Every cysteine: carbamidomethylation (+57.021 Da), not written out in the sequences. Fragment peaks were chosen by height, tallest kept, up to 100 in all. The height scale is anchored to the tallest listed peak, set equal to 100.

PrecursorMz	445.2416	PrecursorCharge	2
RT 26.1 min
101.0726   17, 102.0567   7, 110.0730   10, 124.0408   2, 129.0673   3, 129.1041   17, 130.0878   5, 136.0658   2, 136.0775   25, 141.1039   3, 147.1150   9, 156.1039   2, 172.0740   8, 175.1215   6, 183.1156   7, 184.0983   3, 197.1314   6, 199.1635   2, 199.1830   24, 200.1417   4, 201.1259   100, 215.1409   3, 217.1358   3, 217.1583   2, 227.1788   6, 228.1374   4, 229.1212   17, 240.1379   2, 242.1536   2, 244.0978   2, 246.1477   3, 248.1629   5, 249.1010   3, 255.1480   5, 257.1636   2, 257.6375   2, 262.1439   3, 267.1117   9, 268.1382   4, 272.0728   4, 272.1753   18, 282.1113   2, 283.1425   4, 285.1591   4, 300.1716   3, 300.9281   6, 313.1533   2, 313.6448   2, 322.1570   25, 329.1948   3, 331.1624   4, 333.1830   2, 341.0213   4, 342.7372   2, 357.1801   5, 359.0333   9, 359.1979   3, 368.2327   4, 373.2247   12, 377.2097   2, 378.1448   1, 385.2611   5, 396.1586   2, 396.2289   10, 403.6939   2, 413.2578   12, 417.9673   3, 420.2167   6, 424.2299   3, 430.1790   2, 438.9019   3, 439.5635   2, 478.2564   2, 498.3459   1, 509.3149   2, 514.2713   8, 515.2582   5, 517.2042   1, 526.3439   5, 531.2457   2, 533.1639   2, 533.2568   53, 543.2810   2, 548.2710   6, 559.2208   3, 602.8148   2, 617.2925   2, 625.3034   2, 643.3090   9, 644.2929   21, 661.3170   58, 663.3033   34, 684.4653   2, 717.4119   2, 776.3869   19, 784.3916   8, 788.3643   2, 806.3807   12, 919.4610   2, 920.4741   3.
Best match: ILDQSADK (90%)
Mods: none
Calculated monoisotopic mass: 888.4553 Da
Matched intensity: 19%
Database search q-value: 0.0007
Measured neutral mass: 888.469 Da
Order not shown by the fragments: none
Assigned peaks: 147.1150 -> y1 | 262.1439 -> y2 | 333.1830 -> y3 | 420.2167 -> y4 | 548.2710 -> y5 | 663.3033 -> y6 | 776.3869 -> y7 | 227.1788 -> b2 | 129.1041 -> y1-H2O | 130.0878 -> y1-NH3 | 531.2457 -> y5-NH3 | 199.1830 -> a2 | 101.0726 -> imm Q

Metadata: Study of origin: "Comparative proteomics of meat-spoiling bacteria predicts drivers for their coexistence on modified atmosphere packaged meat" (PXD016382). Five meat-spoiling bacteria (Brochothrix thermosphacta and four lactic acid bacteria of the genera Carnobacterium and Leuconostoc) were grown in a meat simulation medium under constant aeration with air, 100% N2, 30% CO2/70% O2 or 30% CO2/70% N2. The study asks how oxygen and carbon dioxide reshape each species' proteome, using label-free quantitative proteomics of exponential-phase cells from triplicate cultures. Sample details: material: bacterial cells; medium: meat simulation medium; time: exponential growth phase. The protease here was trypsin. Instrument and fragmentation method: Q Exactive HF-X, HCD.